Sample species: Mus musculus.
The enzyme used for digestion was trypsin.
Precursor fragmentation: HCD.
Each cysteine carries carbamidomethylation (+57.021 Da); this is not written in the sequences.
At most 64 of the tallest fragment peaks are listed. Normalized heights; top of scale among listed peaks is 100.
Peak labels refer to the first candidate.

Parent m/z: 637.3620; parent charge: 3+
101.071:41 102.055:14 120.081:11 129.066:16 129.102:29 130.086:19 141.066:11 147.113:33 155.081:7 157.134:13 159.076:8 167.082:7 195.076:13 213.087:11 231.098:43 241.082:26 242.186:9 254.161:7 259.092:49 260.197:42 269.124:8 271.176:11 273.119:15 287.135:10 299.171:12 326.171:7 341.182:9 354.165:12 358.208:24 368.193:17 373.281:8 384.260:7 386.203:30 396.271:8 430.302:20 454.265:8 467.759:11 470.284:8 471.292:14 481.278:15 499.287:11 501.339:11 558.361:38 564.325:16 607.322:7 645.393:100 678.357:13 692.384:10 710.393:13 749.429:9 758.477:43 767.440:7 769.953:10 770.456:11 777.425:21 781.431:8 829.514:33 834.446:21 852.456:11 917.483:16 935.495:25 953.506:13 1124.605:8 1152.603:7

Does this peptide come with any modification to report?
The answer is no.

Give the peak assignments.
101.071: immonium Q
102.055: a1
129.066: int. GA
129.102: y1-H2O
130.086: y1-NH3
141.066: int. GT-H2O
147.113: y1
159.076: int. GT
231.098: a2
241.082: b2-H2O
242.186: y2-H2O
254.161: int. PR
259.092: b2
260.197: y2
269.124: int. GTQ-H2O
273.119: int. SGAG
287.135: int. GTQ
299.171: int. GAGL
354.165: b3-H2O
373.281: y3
386.203: int. VGTQ
430.302: y4
470.284: y10-H2O(2+)
501.339: y5
558.361: y6
607.322: b5-H2O
645.393: y7
678.357: b6-H2O
758.477: y8
769.953: y16(2+)
770.456: y16(2+) iso1
777.425: b7-H2O
829.514: y9
834.446: b8-H2O
852.456: b8
935.495: b9-H2O
953.506: b9
1124.605: a11
1152.603: b11

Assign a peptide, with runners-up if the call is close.
EELPRAVGTQALSGAGLLK
Chance of being right: 99%